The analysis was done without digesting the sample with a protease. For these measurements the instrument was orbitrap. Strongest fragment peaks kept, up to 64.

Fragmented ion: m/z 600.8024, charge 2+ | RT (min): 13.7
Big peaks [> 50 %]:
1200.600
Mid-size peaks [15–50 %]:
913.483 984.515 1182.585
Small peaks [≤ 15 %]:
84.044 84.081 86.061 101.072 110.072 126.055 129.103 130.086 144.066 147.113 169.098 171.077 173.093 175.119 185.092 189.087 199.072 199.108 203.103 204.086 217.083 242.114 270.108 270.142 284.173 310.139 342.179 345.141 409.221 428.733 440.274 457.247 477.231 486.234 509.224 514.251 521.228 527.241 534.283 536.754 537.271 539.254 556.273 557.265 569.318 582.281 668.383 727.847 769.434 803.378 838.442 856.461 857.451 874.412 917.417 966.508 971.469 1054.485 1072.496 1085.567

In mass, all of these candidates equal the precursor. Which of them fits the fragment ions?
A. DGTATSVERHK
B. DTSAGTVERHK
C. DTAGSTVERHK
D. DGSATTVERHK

Select C (DTAGSTVERHK). Looking at matched b and y ions, we get 11 for A, 11 for B, 16 for C and 9 for D.

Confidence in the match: 0.99
Matched peaks:
mz,ion
84.044,immonium E-H2O
84.081,immonium K-NH3
110.072,immonium H
129.103,y1-H2O
130.086,y1-NH3
147.113,y1
173.093,internal TA
189.087,a2
199.072,b2-H2O
217.083,b2
270.108,b3-H2O
284.173,y2
345.141,b4
428.733,y7++
440.274,y3
457.247,y8++
534.283,y10-H2O++
569.318,y4
668.383,y5
769.434,y6
838.442,y7-H2O
856.461,y7
913.483,y8
917.417,b9
966.508,y9-H2O
984.515,y9
1054.485,b10
1085.567,y10
1200.600,precursor